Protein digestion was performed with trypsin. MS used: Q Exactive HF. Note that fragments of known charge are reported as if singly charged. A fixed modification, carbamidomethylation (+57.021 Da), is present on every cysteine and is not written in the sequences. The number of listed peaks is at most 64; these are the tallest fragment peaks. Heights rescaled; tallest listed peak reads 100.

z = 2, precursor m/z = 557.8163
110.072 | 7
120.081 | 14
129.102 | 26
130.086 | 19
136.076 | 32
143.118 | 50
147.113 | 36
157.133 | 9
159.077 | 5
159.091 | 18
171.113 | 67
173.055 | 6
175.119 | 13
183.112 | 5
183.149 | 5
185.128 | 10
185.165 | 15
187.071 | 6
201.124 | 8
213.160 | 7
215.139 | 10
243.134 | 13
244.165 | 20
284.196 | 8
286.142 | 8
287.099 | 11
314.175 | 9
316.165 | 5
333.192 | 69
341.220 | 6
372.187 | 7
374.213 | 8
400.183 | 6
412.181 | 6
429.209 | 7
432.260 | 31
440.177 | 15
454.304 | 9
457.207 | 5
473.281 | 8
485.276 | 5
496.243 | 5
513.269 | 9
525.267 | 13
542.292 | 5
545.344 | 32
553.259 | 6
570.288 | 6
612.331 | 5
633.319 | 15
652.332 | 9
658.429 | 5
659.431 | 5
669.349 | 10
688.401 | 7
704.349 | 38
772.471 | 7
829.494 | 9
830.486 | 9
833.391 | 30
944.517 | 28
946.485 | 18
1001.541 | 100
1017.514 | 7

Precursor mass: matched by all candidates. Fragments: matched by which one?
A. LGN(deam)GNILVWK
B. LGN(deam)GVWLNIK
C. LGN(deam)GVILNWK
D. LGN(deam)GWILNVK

Chosen: A (LGN(deam)GNILVWK). Matched b and y ions stand at 13 for A, 7 for B, 8 for C and 7 for D.

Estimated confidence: confident, 99%
Interpreted peaks:
129.102 y1-H2O
130.086 y1-NH3
143.118 a2
147.113 y1
159.091 W immonium
171.113 b2
173.055 int(GN(deam))
185.165 int(LV-CO)
213.160 int(LV)
286.142 b3
287.099 int(N(deam)GN)
316.165 y2-NH3
333.192 y2
341.220 int(NIL)
400.183 int(N(deam)GNI)
429.209 a5
432.260 y3
440.177 b5-NH3
457.207 b5
542.292 a6
545.344 y4
553.259 b6-NH3
570.288 b6
658.429 y5
772.471 y6
829.494 y7
944.517 y8
1001.541 y9